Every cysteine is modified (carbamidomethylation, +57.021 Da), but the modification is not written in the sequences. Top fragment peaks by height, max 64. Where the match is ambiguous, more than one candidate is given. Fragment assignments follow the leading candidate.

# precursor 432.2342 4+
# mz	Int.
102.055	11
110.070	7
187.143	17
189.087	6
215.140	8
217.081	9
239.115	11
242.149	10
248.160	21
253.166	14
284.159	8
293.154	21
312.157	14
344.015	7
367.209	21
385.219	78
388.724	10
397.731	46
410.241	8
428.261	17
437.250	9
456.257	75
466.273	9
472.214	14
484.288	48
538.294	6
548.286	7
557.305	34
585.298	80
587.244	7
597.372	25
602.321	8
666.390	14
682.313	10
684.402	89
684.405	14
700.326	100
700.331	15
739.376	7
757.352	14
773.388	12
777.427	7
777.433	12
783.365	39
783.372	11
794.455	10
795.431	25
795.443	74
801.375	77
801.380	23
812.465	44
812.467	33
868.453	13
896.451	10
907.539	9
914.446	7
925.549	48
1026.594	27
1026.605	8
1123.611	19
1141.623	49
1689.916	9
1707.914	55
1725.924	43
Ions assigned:
248.160,y2 +TK
484.288,y4 +VH
597.372,y5 +L
684.405,y6 +S
812.465,y7 +Q
925.549,y8 +L
1026.594,y9 +T
1141.623,y10 +D
385.219,b3 +LRD
456.257,b4 +A
585.298,b5 +E
293.154,b5++
700.326,b6 +D
801.375,b7 +T
466.273,y4-H2O
666.390,y6-H2O
794.455,y7-H2O
795.431,y7-NH3
397.731,y7-H2O++
907.539,y8-H2O
1123.611,y10-H2O
253.166,b2-NH3
367.209,b3-H2O
682.313,b6-H2O
783.365,b7-H2O
896.451,b8-H2O
428.261,a4
557.305,a5
1725.924,parent
187.143,internal TL-CO
189.087,internal DT-CO
215.140,internal TL
217.081,internal DT
239.115,internal HT
242.149,internal LQ
437.250,internal SLVH
472.214,internal RDAE
102.055,E immonium
110.070,H immonium
Sequence: LRDAEDTLQSLVHTK, probability 99%
Chemical formula: C73H124N22O26; Error: +1.1 ppm; Explained intensity: 71%; Bond coverage: 10 of 14

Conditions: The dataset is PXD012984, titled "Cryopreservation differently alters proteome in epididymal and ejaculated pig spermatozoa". The biological source of the sample is Sus scrofa domesticus. Experimental condition: material: spermatozoa. The proteins had been digested by trypsin. Tandem mass spectra were obtained on TripleTOF 5600.